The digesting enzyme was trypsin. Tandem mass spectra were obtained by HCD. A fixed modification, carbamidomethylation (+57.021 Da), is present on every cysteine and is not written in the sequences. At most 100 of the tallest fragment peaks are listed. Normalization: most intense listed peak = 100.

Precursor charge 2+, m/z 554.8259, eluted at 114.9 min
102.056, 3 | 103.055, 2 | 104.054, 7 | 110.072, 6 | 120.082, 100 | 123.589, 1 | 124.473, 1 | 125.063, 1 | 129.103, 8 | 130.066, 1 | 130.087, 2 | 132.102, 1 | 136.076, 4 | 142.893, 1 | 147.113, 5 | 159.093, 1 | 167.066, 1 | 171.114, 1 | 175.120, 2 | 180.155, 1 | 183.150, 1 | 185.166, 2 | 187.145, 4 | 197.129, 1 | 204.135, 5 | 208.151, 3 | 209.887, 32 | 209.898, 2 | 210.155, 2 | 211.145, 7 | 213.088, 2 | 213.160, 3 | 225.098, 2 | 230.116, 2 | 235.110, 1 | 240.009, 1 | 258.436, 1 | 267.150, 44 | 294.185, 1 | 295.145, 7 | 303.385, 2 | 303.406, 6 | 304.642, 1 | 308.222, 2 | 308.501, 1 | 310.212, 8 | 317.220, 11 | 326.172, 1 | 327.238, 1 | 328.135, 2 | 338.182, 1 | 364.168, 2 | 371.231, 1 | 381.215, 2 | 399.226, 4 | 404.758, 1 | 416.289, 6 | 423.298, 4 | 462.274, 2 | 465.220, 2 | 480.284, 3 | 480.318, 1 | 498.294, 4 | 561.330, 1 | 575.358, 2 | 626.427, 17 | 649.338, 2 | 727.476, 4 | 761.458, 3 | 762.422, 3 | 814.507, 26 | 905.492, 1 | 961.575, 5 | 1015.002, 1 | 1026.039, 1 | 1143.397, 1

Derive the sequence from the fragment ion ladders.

The uncharged mass of the precursor at m/z 554.8259 (2+) is 1107.637 Da.

The y ions, taken from the C-terminus, build up from water plus a proton (19.018):
y1 147.113: +128.095 = K
y2 204.135: +57.022 = G
y3 317.220: +113.085 = L/I
y4 416.289: +99.069 = V
y6 626.427: +210.138 = a gap consistent with L/I + P
y7 727.476: +101.049 = T
y8 814.507: +87.031 = S
y9 961.575: +147.068 = F
Beyond the last y ion, up to the whole peptide (MH+): 147.07 = F

What the steps support is FFST<210.138>VLGK; they leave the rest open. I and L are not distinguished.

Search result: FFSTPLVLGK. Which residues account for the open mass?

The gap of 210.138 is PL, calculated 210.137.
The peptide's calculated mass is 1107.633 Da.

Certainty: high, 99%
Interpreted peaks: {"120.08": "imm(F)", "129.10": "y1-H2O", "130.09": "y1-NH3", "147.11": "y1", "171.11": "internal LG", "183.15": "internal PL-CO", "185.17": "internal LV-CO", "204.14": "y2", "211.15": "internal PL", "213.16": "internal LV", "235.11": "internal FS", "267.15": "a2", "295.15": "b2", "310.21": "internal PLV", "317.22": "y3", "364.17": "b3-H2O", "399.23": "internal STPL", "416.29": "y4", "423.30": "internal PLVL", "465.22": "b4-H2O", "480.32": "internal PLVLG", "626.43": "y6", "727.48": "y7", "814.51": "y8", "961.58": "y9"}